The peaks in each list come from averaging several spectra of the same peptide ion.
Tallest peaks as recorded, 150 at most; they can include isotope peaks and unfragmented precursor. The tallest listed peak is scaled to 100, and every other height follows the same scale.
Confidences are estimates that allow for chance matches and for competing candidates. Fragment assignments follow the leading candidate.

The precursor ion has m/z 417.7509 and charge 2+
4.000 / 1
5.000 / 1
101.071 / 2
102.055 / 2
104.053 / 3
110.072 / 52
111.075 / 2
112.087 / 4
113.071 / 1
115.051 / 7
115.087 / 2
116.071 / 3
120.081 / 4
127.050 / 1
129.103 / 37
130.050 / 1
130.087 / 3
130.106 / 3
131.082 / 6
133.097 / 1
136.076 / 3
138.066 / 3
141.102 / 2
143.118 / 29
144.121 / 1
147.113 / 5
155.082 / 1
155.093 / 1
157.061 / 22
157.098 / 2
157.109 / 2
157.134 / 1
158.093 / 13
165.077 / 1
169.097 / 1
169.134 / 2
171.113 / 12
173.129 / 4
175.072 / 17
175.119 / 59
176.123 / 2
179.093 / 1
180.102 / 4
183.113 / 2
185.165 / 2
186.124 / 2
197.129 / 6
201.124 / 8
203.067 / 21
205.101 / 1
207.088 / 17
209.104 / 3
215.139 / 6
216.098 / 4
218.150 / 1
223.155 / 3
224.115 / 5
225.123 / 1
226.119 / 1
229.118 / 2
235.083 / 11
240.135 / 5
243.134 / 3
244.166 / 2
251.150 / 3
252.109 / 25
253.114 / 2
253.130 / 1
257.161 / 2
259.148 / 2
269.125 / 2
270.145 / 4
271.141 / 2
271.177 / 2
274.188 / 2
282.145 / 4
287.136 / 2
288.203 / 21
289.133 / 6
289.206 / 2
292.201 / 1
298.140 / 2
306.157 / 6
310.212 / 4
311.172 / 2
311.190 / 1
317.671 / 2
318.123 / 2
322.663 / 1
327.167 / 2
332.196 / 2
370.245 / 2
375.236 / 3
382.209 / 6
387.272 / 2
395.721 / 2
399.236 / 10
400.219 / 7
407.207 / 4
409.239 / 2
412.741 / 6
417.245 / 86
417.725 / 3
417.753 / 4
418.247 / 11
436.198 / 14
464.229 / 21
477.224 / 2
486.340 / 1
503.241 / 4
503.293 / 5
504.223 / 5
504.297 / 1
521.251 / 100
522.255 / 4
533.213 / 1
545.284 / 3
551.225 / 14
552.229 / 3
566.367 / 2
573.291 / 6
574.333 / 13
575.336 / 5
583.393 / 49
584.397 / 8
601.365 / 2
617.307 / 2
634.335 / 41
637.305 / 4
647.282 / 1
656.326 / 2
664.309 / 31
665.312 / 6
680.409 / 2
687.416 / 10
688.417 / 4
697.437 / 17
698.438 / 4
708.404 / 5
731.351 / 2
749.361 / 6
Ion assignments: y1 +R = 175.12; y2 +V = 274.19; y3 +L = 387.27; y4 +V = 486.34; y5 +P = 583.39; y5^2+ = 292.20; y6 +N = 697.44; b2 +HN = 252.11; y1-18 = 157.11; y1-17 = 158.09; y2-17 = 257.16; y3-17 = 370.25; y5-17 = 566.37; y6-17 = 680.41; b2-17 = 235.08; a2 = 224.12; precursor-17^2+ = 409.24; precursor^2+ = 417.75; PVL internal = 310.21; NPV internal = 311.17; imm(H) = 110.07; imm(R-17) = 112.09; imm(H) isotope = 111.08; y1 isotope = 176.12; b2 isotope = 253.11; y5 isotope = 584.40; y6 isotope = 698.44
Match: HNPVLVR 0.99
Molecular formula: C37H63N13O9
Bonds covered: 6 of 6
Protein match: Respiratory nitrate reductase 2 alpha chain (narZ, P19319)
Protein's organism: Escherichia coli
Stretches of unproven order: none

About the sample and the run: The biological material was derived from Escherichia coli. The technique used to fragment the peptides was HCD.